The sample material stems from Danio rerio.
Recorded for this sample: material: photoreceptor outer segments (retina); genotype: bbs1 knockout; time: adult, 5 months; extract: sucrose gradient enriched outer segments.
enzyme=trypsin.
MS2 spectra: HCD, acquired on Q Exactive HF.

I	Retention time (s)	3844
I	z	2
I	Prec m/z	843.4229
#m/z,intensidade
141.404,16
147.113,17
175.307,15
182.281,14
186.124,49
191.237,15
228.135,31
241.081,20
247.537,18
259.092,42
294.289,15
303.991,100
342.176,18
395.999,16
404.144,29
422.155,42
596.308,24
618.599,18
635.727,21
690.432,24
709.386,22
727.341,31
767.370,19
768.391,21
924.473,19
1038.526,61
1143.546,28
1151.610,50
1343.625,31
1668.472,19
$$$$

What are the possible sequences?
EEYILNNTIGTYQK (99%)

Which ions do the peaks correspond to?
| m/z | ion |
|---|---|
| 147.11 | y1 +K |
| 596.31 | y5 |
| 709.39 | y6 +I |
| 924.47 | y8 +NT |
| 1038.53 | y9 +N |
| 1151.61 | y10 +L |
| 259.09 | b2 +EE |
| 422.16 | b3 +Y |
| 241.08 | b2-H2O |
| 404.14 | b3-H2O |
| 342.18 | internal LNN |

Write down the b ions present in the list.
b2 and b3.